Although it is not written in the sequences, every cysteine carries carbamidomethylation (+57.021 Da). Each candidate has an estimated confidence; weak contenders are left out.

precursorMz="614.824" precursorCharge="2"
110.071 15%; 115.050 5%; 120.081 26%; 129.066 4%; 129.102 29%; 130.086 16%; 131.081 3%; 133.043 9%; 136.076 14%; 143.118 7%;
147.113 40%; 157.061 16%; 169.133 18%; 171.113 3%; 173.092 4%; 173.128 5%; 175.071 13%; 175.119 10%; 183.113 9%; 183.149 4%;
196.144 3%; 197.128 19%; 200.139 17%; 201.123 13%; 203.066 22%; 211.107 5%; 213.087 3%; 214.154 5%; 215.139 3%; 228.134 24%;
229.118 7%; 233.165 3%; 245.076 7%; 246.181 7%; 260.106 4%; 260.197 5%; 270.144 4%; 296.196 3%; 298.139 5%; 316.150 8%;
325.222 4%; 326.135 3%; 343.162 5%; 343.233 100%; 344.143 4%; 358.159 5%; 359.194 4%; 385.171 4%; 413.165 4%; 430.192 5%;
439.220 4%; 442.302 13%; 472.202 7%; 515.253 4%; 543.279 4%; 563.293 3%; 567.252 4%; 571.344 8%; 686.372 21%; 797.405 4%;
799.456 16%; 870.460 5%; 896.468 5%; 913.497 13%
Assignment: SDLNLDEVPVK (99%)
Mods: none; Calculated mass: 1227.6347 Da; Cleavages seen: 9 of 10; Residues the ladder does not order: S1-D2
Ion assignments:
- 147.113: y1
- 246.181: y2
- 343.233: y3
- 442.302: y4
- 571.344: y5
- 686.372: y6
- 799.456: y7
- 913.497: y8
- 203.066: b2
- 316.150: b3
- 430.192: b4
- 543.279: b5
- 129.102: y1-18
- 130.086: y1-17
- 325.222: y3-18
- 896.468: y8-17
- 298.139: b3-18
- 413.165: b4-17
- 175.071: a2
- 169.133: int. VP-28
- 197.128: int. VP
- 200.139: int. LN-28
- 201.123: int. DL-28
- 228.134: int. LN
- 229.118: int. DL
- 245.076: int. DE
- 296.196: int. VPV
- 326.135: int. DEV-18
- 343.162: int. DLN
- 344.143: int. DEV
- 358.159: int. LDE
- 472.202: int. NLDE

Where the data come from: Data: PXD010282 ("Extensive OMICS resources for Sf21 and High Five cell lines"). Species in the dataset: Spodoptera frugiperda and Trichoplusia ni. Sample conditions: strain: Sf21; material: cells; extract: tryptic peptides, high pH reversed-phase prefractionated; method: MaxQuant Andromeda peak list, HCD FTMS. Protein digestion was performed with trypsin. The peak lists were processed by MaxQuant, which moves fragments of known charge to their 1+ m/z.